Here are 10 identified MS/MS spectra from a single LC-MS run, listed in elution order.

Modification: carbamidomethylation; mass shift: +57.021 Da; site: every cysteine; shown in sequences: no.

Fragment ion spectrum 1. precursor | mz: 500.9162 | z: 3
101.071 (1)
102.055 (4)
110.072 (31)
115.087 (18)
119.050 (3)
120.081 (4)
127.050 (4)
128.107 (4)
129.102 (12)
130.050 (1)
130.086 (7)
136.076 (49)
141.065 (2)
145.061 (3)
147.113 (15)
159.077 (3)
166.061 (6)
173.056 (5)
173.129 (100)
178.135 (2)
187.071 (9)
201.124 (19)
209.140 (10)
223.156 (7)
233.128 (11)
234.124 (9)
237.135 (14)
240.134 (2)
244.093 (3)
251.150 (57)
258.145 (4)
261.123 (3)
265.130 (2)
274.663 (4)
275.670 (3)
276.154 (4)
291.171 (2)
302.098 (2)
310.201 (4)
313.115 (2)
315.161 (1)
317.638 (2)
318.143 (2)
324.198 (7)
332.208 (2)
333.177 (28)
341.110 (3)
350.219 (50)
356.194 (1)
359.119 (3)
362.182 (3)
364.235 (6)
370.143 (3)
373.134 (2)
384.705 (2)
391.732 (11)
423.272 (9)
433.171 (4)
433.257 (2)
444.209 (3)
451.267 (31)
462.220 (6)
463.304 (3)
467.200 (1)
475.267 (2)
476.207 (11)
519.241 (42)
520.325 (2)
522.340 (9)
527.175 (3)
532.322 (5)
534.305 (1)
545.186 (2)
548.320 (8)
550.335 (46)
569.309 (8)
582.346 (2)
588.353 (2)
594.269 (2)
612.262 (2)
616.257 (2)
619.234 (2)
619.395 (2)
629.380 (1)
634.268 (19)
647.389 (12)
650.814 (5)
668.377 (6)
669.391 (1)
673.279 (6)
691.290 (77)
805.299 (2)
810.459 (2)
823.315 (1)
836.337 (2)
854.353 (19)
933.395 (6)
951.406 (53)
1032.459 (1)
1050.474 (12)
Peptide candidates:
1) SLLHVPYGDGEGEK (very high, 99%)
Order taken from the database: S1-L2
What each peak is: 147.113 -> y1, 276.154 -> y2, 333.177 -> y3, 462.220 -> y4, 519.241 -> y5, 634.268 -> y6, 317.638 -> y6(2+), 691.290 -> y7, 854.353 -> y8, 951.406 -> y9, 476.207 -> y9(2+), 1050.474 -> y10, 594.269 -> y11(2+), 650.814 -> y12(2+), 201.124 -> b2, 451.267 -> b4, 550.335 -> b5, 275.670 -> b5(2+), 647.389 -> b6, 324.198 -> b6(2+), 810.459 -> b7, 129.102 -> y1-H2O, 130.086 -> y1-NH3, 258.145 -> y2-H2O, 444.209 -> y4-H2O, 616.257 -> y6-H2O, 673.279 -> y7-H2O, 836.337 -> y8-H2O, 933.395 -> y9-H2O, 467.200 -> y9-H2O(2+), 1032.459 -> y10-H2O, 433.257 -> b4-H2O, 532.322 -> b5-H2O, 629.380 -> b6-H2O, 173.129 -> a2, 423.272 -> a4, 522.340 -> a5, 619.395 -> a6, 145.061 -> internal-GD-CO, 159.077 -> internal-GE-CO, 173.056 -> internal-GD, 187.071 -> internal-GE, 209.140 -> internal-HV-CO, 223.156 -> internal-LH-CO, 233.128 -> internal-PY-CO, 237.135 -> internal-HV, 244.093 -> internal-GEG, 251.150 -> internal-LH, 261.123 -> internal-PY, 302.098 -> internal-DGE, 318.143 -> internal-PYG, 350.219 -> internal-LHV, 359.119 -> internal-GDGE, 364.235 -> internal-LLH, 373.134 -> internal-GEGE, 433.171 -> internal-PYGD, 463.304 -> internal-LLHV, 619.234 -> internal-PYGDGE, 102.055 -> imm E, 110.072 -> imm H, 136.076 -> imm Y

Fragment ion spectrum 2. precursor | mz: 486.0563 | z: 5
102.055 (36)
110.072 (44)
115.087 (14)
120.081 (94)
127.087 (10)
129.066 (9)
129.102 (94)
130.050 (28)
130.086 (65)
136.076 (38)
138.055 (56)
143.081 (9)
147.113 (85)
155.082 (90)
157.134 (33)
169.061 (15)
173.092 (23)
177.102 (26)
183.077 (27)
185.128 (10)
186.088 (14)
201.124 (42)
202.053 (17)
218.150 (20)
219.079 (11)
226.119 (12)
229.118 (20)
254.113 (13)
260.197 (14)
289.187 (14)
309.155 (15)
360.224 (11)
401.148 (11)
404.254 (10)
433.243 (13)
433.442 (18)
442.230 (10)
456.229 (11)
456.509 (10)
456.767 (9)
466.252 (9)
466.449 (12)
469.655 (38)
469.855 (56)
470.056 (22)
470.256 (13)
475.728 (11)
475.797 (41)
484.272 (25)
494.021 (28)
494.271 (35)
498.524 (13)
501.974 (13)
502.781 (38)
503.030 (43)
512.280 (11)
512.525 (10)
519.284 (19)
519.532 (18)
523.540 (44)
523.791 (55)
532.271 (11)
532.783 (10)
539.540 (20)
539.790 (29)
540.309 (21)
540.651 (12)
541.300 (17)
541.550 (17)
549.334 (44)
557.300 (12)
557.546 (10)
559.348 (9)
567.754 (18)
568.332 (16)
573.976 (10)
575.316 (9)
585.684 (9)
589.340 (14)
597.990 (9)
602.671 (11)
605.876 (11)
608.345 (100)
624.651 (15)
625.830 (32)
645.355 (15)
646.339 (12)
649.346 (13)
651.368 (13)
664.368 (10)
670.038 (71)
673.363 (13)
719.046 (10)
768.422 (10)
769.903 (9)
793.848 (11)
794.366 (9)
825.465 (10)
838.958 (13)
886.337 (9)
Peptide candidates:
1) EAAM[Oxidation]GQGFDRHLFALRHLAAAK (very high, 99%)
Order taken from the database: E1-A3, G5-Q6, R10-H11, A14-L18
What each peak is: 147.113 -> y1, 218.150 -> y2, 289.187 -> y3, 360.224 -> y4, 475.797 -> y9(2+), 549.334 -> y10(2+), 605.876 -> y11(2+), 404.254 -> y11(3+), 501.974 -> y13(3+), 540.309 -> y14(3+), 589.340 -> y15(3+), 608.345 -> y16(3+), 670.038 -> y18(3+), 719.046 -> y19(3+), 129.102 -> y1-H2O, 130.086 -> y1-NH3, 201.124 -> y2-NH3, 183.077 -> b2-H2O, 254.113 -> b3-H2O, 401.148 -> b4-H2O, 102.055 -> a1, 173.092 -> a2, 110.072 -> imm H, 120.081 -> imm F

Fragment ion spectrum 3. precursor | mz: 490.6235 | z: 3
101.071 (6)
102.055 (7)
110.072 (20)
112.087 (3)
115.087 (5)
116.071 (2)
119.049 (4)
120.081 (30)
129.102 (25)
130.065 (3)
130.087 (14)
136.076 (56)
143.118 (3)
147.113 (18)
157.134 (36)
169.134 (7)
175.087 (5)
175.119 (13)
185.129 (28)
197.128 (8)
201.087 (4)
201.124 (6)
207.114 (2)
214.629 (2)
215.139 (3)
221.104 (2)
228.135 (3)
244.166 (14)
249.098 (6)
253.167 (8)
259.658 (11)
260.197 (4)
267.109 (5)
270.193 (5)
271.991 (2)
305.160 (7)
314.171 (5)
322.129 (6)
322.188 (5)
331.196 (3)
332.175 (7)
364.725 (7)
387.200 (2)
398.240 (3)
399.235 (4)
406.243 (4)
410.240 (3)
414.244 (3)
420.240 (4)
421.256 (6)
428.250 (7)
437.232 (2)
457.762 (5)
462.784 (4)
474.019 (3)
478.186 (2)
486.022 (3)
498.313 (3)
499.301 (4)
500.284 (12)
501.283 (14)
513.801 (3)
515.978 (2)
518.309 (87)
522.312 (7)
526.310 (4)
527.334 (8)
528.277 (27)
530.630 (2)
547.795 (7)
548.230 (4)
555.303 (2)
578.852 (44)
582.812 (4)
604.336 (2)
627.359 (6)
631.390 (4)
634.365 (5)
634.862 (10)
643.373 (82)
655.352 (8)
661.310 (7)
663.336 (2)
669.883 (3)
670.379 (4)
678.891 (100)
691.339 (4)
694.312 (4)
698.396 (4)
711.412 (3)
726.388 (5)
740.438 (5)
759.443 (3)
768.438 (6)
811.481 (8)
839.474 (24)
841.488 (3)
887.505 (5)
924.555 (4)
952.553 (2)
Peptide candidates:
1) LAEIRQQIPVFR (very high, 99%)
Order taken from the database: none
What each peak is: 175.119 -> y1, 322.188 -> y2, 421.256 -> y3, 518.309 -> y4, 259.658 -> y4(2+), 631.390 -> y5, 887.505 -> y7, 522.312 -> y8(2+), 578.852 -> y9(2+), 643.373 -> y10(2+), 678.891 -> y11(2+), 185.129 -> b2, 314.171 -> b3, 711.412 -> b6, 839.474 -> b7, 420.240 -> b7(2+), 952.553 -> b8, 305.160 -> y2-NH3, 501.283 -> y4-NH3, 513.801 -> y8-NH3(2+), 634.365 -> y10-H2O(2+), 634.862 -> y10-NH3(2+), 669.883 -> y11-H2O(2+), 670.379 -> y11-NH3(2+), 157.134 -> a2, 811.481 -> a7, 169.134 -> internal-PV-CO, 197.128 -> internal-PV, 201.087 -> internal-AE, 270.193 -> internal-IR, 399.235 -> internal-EIR, 526.310 -> internal-IRQQ, 101.071 -> imm Q, 102.055 -> imm E, 112.087 -> imm R-NH3, 120.081 -> imm F

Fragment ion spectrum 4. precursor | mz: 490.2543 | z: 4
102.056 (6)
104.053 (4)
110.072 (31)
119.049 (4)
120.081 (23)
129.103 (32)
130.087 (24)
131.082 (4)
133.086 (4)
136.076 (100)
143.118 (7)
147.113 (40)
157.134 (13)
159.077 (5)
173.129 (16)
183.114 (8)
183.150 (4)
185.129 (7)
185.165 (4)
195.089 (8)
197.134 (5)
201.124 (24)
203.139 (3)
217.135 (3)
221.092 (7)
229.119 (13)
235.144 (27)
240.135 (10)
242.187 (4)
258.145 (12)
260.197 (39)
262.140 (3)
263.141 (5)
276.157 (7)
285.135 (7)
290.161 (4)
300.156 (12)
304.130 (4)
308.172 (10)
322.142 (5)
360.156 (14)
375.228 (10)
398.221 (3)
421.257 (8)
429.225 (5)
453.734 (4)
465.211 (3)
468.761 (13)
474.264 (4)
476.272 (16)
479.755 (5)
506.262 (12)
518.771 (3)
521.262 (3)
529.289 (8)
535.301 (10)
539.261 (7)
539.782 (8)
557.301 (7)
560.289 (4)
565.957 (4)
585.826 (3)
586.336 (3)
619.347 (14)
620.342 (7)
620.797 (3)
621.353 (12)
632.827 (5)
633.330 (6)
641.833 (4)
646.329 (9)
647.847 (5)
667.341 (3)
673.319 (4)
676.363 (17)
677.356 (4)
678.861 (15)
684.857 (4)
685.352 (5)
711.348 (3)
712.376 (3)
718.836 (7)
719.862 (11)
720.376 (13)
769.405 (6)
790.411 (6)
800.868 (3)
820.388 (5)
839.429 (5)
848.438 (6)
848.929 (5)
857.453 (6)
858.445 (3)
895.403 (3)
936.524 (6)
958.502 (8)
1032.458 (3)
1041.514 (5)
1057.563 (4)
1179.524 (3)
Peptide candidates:
1) VYGTVFHINHGNPFN[Deamidated]LK (very high, 98%)
Order taken from the database: V1-Y2, G3-T4, H7-I8, N9-H10, G11-N12, P13-F14
What each peak is: 147.113 -> y1, 260.197 -> y2, 375.228 -> y3, 619.347 -> y5, 790.411 -> y7, 1041.514 -> y9, 521.262 -> y9(2+), 646.329 -> y11(2+), 719.862 -> y12(2+), 769.405 -> y13(2+), 848.438 -> y15(2+), 565.957 -> y15(3+), 263.141 -> b2, 667.341 -> b6, 129.103 -> y1-H2O, 130.087 -> y1-NH3, 242.187 -> y2-H2O, 711.348 -> y12-NH3(2+), 839.429 -> y15-H2O(2+), 235.144 -> a2, 131.082 -> internal-GT-CO, 159.077 -> internal-GT, 173.129 -> internal-TV-CO, 183.114 -> internal-TV-H2O, 201.124 -> internal-TV, 221.092 -> internal-YG, 229.119 -> internal-N[Deamidated]L, 240.135 -> internal-GTV-H2O, 258.145 -> internal-GTV, 285.135 -> internal-FH, 304.130 -> internal-YGT-H2O, 322.142 -> internal-YGT, 360.156 -> internal-PFN[Deamidated], 398.221 -> internal-FHI, 110.072 -> imm H, 120.081 -> imm F, 136.076 -> imm Y
Likely also present: HGLINAGYRAIDSLSIEK, 4+, precursor 490.02. Ions: 195.089 -> b2, 276.157 -> y2, 308.172 -> b3, 421.257 -> b4, 476.272 -> y4, 535.301 -> b5

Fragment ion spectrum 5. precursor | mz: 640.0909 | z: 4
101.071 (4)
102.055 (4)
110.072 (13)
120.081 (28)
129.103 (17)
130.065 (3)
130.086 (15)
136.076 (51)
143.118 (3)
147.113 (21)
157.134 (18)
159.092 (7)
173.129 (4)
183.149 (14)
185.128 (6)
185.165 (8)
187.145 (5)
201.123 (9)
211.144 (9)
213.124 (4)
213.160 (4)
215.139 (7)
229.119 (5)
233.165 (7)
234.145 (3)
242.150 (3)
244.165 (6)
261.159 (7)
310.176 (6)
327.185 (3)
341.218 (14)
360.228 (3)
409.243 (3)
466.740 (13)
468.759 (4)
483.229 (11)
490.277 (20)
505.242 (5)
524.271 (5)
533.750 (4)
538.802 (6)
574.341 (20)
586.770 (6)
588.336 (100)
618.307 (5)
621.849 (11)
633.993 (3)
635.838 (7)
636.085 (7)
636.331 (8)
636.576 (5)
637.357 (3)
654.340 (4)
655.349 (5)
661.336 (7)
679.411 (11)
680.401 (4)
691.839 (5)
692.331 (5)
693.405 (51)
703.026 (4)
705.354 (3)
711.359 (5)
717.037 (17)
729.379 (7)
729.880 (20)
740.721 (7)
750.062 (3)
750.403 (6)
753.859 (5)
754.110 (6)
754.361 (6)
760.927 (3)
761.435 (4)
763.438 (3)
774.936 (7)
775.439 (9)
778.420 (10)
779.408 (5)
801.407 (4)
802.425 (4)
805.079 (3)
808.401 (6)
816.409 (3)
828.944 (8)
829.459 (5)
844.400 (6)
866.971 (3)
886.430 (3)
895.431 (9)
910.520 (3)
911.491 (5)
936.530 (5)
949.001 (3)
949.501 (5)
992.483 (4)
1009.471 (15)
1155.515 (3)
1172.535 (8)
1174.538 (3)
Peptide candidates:
1) RNPN[Deamidated]GIRVAPVPLYNSFHDVYK (high, 85%)
2) RN[Deamidated]PNGIRVAPVPLYNSFHDVYK (very low, 15%)
The peaks do not settle the modification site.
Order taken from the database: R1-N4, G5-A9, P12-L13
What each peak is under the best match: 147.113 -> y1, 310.176 -> y2, 409.243 -> y3, 524.271 -> y4, 661.336 -> y5, 808.401 -> y6, 895.431 -> y7, 1009.471 -> y8, 505.242 -> y8(2+), 1172.535 -> y9, 586.770 -> y9(2+), 691.839 -> y11(2+), 483.229 -> b4, 490.277 -> b9(2+), 327.185 -> b9(3+), 538.802 -> b10(2+), 588.336 -> b11(2+), 693.405 -> b13(2+), 774.936 -> b14(2+), 949.001 -> b17(2+), 717.037 -> b19(3+), 750.062 -> b20(3+), 129.103 -> y1-H2O, 130.086 -> y1-NH3, 1155.515 -> y9-NH3, 816.409 -> y14-H2O(2+), 866.971 -> b16-NH3(2+), 635.838 -> parent-NH3(4+), 183.149 -> internal-PL-CO, 211.144 -> internal-PL, 110.072 -> imm H, 120.081 -> imm F, 136.076 -> imm Y, 636.085 -> parent-NH3(4+)+i, 636.331 -> parent-NH3(4+)+2i, 636.576 -> parent-NH3(4+)+3i, 750.403 -> b20(3+)+i, 775.439 -> b14(2+)+i, 949.501 -> b17(2+)+i

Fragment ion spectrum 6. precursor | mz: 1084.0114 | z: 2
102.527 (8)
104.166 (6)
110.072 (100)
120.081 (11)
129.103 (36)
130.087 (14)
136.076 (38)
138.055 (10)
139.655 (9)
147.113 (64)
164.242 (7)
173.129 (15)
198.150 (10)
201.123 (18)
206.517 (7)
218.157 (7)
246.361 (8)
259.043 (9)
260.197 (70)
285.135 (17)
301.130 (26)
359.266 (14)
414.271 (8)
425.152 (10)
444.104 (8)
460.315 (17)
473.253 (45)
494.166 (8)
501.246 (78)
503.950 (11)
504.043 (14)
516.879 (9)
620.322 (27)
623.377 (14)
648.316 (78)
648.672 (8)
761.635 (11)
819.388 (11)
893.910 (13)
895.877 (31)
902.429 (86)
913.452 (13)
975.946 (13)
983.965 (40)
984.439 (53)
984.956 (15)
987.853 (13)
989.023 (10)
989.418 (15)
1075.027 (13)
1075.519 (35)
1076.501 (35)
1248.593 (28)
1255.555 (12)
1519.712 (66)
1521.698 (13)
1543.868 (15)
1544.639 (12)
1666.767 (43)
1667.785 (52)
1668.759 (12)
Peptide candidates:
1) SIYHFGNTSTFCEYTVIK (very high, 99%)
Order taken from the database: S1-I2, G6-N7, T8-E13
What each peak is: 147.113 -> y1, 260.197 -> y2, 359.266 -> y3, 460.315 -> y4, 623.377 -> y5, 1519.712 -> y13, 1666.767 -> y14, 902.429 -> y15(2+), 983.965 -> y16(2+), 201.123 -> b2, 501.246 -> b4, 648.316 -> b5, 819.388 -> b7, 1544.639 -> b13, 129.103 -> y1-H2O, 130.087 -> y1-NH3, 893.910 -> y15-NH3(2+), 895.877 -> b15-H2O(2+), 173.129 -> a2, 473.253 -> a4, 620.322 -> a5, 285.135 -> internal-HF, 301.130 -> internal-YH, 110.072 -> imm H, 120.081 -> imm F, 136.076 -> imm Y

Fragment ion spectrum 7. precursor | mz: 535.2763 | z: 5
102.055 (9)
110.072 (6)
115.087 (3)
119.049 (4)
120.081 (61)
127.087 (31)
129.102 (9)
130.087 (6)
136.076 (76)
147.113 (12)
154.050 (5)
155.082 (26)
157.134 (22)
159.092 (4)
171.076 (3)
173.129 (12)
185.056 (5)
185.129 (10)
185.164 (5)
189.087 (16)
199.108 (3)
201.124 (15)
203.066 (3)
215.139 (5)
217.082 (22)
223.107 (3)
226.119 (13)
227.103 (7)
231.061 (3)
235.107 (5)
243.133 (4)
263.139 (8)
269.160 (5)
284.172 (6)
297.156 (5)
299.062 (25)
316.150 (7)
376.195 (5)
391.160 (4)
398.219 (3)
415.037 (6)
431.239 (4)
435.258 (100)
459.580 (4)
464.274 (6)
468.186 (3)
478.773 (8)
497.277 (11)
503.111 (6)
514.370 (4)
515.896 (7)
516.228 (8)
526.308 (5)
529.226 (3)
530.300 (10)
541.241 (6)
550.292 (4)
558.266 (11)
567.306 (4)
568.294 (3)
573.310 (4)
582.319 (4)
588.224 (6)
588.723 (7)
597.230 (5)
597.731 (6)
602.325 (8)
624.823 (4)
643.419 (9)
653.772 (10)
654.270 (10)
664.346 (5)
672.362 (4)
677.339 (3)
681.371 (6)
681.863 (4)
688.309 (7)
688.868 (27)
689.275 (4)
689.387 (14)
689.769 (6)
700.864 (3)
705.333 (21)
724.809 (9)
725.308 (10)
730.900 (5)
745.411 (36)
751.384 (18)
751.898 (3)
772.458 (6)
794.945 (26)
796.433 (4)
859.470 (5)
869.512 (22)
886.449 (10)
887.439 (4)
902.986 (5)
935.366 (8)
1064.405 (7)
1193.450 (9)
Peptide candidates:
1) KWDQFYSEVLGRPTTLSETMRK (very high, 98%)
Order taken from the database: K1-Q4, G11-L16, E18-R21
What each peak is: 147.113 -> y1, 664.346 -> y5, 751.384 -> y6, 376.195 -> y6(2+), 688.868 -> y12(2+), 459.580 -> y12(3+), 745.411 -> y13(2+), 497.277 -> y13(3+), 794.945 -> y14(2+), 530.300 -> y14(3+), 859.470 -> y15(2+), 573.310 -> y15(3+), 902.986 -> y16(2+), 602.325 -> y16(3+), 558.266 -> b4, 705.333 -> b5, 129.102 -> y1-H2O, 130.087 -> y1-NH3, 541.241 -> b4-NH3, 688.309 -> b5-NH3, 677.339 -> a5, 316.150 -> internal-SEV, 391.160 -> internal-DQF, 102.055 -> imm E, 120.081 -> imm F, 136.076 -> imm Y, 159.092 -> imm W

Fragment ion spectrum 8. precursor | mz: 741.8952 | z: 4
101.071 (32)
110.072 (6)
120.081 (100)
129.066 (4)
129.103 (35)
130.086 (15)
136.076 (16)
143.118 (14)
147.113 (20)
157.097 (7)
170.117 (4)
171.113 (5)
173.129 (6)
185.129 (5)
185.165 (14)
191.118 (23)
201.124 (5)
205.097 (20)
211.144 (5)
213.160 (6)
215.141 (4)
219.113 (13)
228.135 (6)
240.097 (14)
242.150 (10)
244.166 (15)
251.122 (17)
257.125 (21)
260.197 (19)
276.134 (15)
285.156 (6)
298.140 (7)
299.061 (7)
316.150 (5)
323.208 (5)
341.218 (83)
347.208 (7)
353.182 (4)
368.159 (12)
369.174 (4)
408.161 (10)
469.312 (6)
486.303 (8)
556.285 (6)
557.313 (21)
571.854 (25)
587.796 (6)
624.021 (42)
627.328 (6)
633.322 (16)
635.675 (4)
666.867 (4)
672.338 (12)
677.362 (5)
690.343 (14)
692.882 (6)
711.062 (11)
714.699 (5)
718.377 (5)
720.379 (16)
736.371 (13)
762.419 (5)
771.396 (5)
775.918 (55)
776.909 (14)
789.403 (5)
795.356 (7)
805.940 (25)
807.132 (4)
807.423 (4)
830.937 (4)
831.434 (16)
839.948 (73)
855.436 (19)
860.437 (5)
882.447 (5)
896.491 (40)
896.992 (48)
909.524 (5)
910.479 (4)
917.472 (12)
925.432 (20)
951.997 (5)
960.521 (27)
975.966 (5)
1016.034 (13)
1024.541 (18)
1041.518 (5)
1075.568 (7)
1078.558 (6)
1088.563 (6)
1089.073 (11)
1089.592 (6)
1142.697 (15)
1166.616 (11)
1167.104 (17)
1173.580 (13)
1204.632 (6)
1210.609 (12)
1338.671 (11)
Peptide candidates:
1) FAN[Deamidated]SLVGVQQQLQAFNTYRTVEKPPK (very high, 98%)
Order taken from the database: F1-A2, N3-V6, A14-F15, N16-E22
What each peak is: 147.113 -> y1, 244.166 -> y2, 341.218 -> y3, 171.113 -> y3(2+), 469.312 -> y4, 666.867 -> y11(2+), 775.918 -> y13(2+), 839.948 -> y14(2+), 896.491 -> y15(2+), 960.521 -> y16(2+), 1024.541 -> y17(2+), 1088.563 -> y18(2+), 1166.616 -> y20(2+), 219.113 -> b2, 633.322 -> b6, 690.343 -> b7, 789.403 -> b8, 917.472 -> b9, 1173.580 -> b11, 129.103 -> y1-H2O, 130.086 -> y1-NH3, 323.208 -> y3-H2O, 830.937 -> y14-H2O(2+), 831.434 -> y14-NH3(2+), 951.997 -> y16-NH3(2+), 1016.034 -> y17-NH3(2+), 672.338 -> b7-H2O, 771.396 -> b8-H2O, 191.118 -> a2, 157.097 -> internal-VG, 173.129 -> internal-SL-CO, 185.165 -> internal-LV-CO, 201.124 -> internal-SL, 213.160 -> internal-LV, 228.135 -> internal-VQ, 242.150 -> internal-QL, 257.125 -> internal-QQ, 285.156 -> internal-GVQ, 298.140 -> internal-N[Deamidated]SL-H2O, 316.150 -> internal-N[Deamidated]SL, 101.071 -> imm Q, 120.081 -> imm F, 136.076 -> imm Y, 896.992 -> y15(2+)+i, 1089.073 -> y18(2+)+i

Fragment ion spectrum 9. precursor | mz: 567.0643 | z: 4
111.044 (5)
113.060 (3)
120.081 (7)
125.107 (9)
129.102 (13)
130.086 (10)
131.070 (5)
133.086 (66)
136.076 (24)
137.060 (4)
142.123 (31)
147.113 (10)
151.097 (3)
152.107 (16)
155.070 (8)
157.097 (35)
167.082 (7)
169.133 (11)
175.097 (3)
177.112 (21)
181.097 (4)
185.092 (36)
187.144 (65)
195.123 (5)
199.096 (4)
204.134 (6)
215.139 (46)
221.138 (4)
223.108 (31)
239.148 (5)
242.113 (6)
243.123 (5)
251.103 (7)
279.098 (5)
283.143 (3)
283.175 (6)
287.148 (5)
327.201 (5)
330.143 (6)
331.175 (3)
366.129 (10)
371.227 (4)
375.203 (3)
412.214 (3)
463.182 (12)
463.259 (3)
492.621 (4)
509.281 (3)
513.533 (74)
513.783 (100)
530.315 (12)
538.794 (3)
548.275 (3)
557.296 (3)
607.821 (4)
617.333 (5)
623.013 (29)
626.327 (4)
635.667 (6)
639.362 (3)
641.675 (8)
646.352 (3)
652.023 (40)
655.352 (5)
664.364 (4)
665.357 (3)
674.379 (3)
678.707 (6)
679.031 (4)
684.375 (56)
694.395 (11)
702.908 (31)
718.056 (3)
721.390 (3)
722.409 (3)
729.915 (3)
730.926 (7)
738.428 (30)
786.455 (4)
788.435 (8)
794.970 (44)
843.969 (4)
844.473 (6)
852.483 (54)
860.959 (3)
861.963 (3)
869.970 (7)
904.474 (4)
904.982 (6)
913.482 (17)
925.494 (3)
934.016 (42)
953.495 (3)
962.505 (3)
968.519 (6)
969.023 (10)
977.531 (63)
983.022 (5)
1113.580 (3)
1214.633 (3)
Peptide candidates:
1) LTPSYDLAPFRISRFPSLGK (very high, 99%)
Order taken from the database: P9-L18
What each peak is: 147.113 -> y1, 204.134 -> y2, 702.908 -> y12(2+), 738.428 -> y13(2+), 492.621 -> y13(3+), 794.970 -> y14(2+), 530.315 -> y14(3+), 852.483 -> y15(2+), 934.016 -> y16(2+), 623.013 -> y16(3+), 977.531 -> y17(2+), 652.023 -> y17(3+), 684.375 -> y18(3+), 513.533 -> y18(4+), 718.056 -> y19(3+), 538.794 -> y19(4+), 215.139 -> b2, 129.102 -> y1-H2O, 130.086 -> y1-NH3, 786.455 -> y7-H2O, 694.395 -> y12-NH3(2+), 729.915 -> y13-NH3(2+), 843.969 -> y15-NH3(2+), 925.494 -> y16-NH3(2+), 968.519 -> y17-H2O(2+), 969.023 -> y17-NH3(2+), 187.144 -> a2, 157.097 -> internal-PS-CO, 167.082 -> internal-PS-H2O, 185.092 -> internal-PS, 223.108 -> internal-SY-CO, 251.103 -> internal-SY, 279.098 -> internal-YD, 366.129 -> internal-SYD, 463.182 -> internal-PSYD, 120.081 -> imm F, 136.076 -> imm Y, 513.783 -> y18(4+)+i, 844.473 -> y15-NH3(2+)+i

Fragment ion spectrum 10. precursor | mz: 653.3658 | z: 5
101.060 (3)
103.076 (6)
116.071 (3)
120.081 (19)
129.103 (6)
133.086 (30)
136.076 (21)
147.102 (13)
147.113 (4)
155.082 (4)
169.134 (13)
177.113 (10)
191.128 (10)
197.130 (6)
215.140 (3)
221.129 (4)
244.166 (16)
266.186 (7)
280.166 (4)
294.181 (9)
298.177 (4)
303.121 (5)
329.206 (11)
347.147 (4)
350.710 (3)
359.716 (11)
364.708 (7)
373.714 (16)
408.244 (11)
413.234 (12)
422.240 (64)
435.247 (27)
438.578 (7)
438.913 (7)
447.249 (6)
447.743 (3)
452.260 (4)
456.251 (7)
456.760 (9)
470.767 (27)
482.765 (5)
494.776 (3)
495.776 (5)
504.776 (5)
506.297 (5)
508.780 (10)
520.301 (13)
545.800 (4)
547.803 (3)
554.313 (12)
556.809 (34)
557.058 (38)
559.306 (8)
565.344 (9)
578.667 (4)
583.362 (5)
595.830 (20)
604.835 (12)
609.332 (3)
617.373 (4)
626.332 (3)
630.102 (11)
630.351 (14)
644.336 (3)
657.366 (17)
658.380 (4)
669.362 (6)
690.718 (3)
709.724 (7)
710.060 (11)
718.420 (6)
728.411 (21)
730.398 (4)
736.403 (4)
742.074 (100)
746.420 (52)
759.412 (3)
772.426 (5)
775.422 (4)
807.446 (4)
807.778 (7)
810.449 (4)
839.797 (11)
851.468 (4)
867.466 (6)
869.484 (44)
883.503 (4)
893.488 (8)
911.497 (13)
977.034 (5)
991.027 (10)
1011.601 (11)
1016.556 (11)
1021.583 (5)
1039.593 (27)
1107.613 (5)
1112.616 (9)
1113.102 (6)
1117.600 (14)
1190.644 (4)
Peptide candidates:
1) EALRLYPPVPGIGRELSTPVTFPDGRSLPK (very high, 99%)
Order taken from the database: E1-A2, L3-L5, I12-T18, P19-V20, G25-L28
What each peak is: 147.113 -> y1, 244.166 -> y2, 329.206 -> y6(2+), 772.426 -> y7, 869.484 -> y8, 435.247 -> y8(2+), 1016.556 -> y9, 508.780 -> y9(2+), 1117.600 -> y10, 559.306 -> y10(2+), 657.366 -> y12(2+), 438.578 -> y12(3+), 690.718 -> y19(3+), 709.724 -> y20(3+), 1112.616 -> y21(2+), 742.074 -> y21(3+), 807.446 -> y23(3+), 839.797 -> y24(3+), 1021.583 -> y28(3+), 583.362 -> b5, 746.420 -> b6, 373.714 -> b6(2+), 422.240 -> b7(2+), 470.767 -> b8(2+), 1039.593 -> b9, 520.301 -> b9(2+), 129.103 -> y1-H2O, 851.468 -> y8-H2O, 452.260 -> b4-H2O, 565.344 -> b5-H2O, 728.411 -> b6-H2O, 364.708 -> b6-H2O(2+), 413.234 -> b7-H2O(2+), 718.420 -> a6, 1011.601 -> a9, 155.082 -> internal-PG, 169.134 -> internal-PV-CO, 197.130 -> internal-PV, 280.166 -> internal-TPV-H2O, 294.181 -> internal-PPV, 298.177 -> internal-TPV, 120.081 -> imm F, 136.076 -> imm Y, 438.913 -> y12(3+)+i, 710.060 -> y20(3+)+i, 807.778 -> y23(3+)+i

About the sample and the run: Biological source: Homo sapiens. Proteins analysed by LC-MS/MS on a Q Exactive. Experimental condition: method: Q Exactive, LC-MS/MS. Digest: trypsin. Precursors were fragmented using HCD.